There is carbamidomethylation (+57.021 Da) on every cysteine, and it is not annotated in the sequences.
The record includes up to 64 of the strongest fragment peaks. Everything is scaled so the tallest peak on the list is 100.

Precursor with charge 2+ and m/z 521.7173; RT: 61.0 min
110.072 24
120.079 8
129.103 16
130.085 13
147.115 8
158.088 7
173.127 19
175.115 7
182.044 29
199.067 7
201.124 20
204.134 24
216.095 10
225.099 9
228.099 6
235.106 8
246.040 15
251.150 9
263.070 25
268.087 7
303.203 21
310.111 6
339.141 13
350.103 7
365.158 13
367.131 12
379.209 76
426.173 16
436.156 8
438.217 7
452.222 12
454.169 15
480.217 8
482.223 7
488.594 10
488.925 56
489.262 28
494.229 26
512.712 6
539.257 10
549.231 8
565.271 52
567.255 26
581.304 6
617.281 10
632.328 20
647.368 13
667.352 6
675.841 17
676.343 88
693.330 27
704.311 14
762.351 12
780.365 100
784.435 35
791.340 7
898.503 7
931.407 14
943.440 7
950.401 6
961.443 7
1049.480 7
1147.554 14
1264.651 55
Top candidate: DM[+15.9949]SQADFGR
Probability correct: 0.99
Competing matches: none in contention
Mods: oxidation on M2; Formula: C41H63N13O17S; Precursor error: +1.4 ppm; Matched intensity: 29%; Backbone bonds with an ion: 6 of 8; Neutral mass: 1041.420 Da; Order not fixed by the main ion series: D1-M2, F7-G8
Peak labels:
110.072 24 none
120.079 8 imm F
129.103 16 none
130.085 13 none
147.115 8 none
158.088 7 none
173.127 19 none
175.115 7 y1
182.044 29 none
199.067 7 none
201.124 20 none
204.134 24 none
216.095 10 none
225.099 9 none
228.099 6 none
235.106 8 none
246.040 15 none
251.150 9 none
263.070 25 b2
268.087 7 none
303.203 21 none
310.111 6 none
339.141 13 none
350.103 7 b3
365.158 13 none
367.131 12 none
379.209 76 y3
426.173 16 none
436.156 8 none
438.217 7 none
452.222 12 none
454.169 15 none
480.217 8 none
482.223 7 none
488.594 10 none
488.925 56 none
489.262 28 none
494.229 26 y4
512.712 6 precursor-18^2
539.257 10 none
549.231 8 none
565.271 52 y5
567.255 26 none
581.304 6 none
617.281 10 none
632.328 20 none
647.368 13 none
667.352 6 none
675.841 17 none
676.343 88 none
693.330 27 y6
704.311 14 none
762.351 12 y7-18
780.365 100 y7
784.435 35 none
791.340 7 none
898.503 7 none
931.407 14 none
943.440 7 none
950.401 6 none
961.443 7 none
1049.480 7 none
1147.554 14 none
1264.651 55 none

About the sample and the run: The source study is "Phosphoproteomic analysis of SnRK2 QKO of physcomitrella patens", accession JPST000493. Sample conditions: organism: Physcomitrella patens. Digestion of the proteins employed trypsin. Instrument of acquisition: TripleTOF 5600.